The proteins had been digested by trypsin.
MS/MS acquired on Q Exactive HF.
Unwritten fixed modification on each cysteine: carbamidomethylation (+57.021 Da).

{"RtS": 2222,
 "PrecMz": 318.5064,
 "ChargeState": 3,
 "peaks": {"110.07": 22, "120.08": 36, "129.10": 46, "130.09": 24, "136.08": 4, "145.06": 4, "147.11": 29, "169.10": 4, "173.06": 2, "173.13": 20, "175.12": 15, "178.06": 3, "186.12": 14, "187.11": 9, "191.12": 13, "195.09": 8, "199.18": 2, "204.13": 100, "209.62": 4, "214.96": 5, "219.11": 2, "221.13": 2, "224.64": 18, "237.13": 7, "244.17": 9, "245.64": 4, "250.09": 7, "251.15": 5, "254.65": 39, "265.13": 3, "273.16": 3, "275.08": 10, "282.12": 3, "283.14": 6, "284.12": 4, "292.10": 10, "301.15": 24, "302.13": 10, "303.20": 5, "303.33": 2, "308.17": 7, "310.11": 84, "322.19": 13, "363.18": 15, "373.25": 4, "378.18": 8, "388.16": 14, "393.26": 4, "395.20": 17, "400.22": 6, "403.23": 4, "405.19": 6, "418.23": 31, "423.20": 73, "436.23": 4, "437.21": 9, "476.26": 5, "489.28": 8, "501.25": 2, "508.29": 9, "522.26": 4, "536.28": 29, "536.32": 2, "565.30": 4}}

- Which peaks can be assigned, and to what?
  [(204.13, "y2"), (310.11, "b3"), (423.20, "b4"), (129.10, "y1-H2O"), (418.23, "y4"), (147.11, "y1"), (536.28, "b5"), (301.15, "y3-H2O"), (130.09, "y1-NH3"), (110.07, "imm H"), (395.20, "a4"), (186.12, "y2-H2O"), (292.10, "b3-H2O"), (302.13, "y3-NH3"), (508.29, "a5"), (187.11, "y2-NH3"), (195.09, "int GH"), (308.17, "int GHL"), (405.19, "b4-H2O"), (400.22, "y4-H2O"), (251.15, "int HL"), (145.06, "a2"), (209.62, "y4^2"), (282.12, "a3"), (173.06, "b2")]

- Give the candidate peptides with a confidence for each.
  DGHLIVN(+0.98)GK
Conf.: high, 99%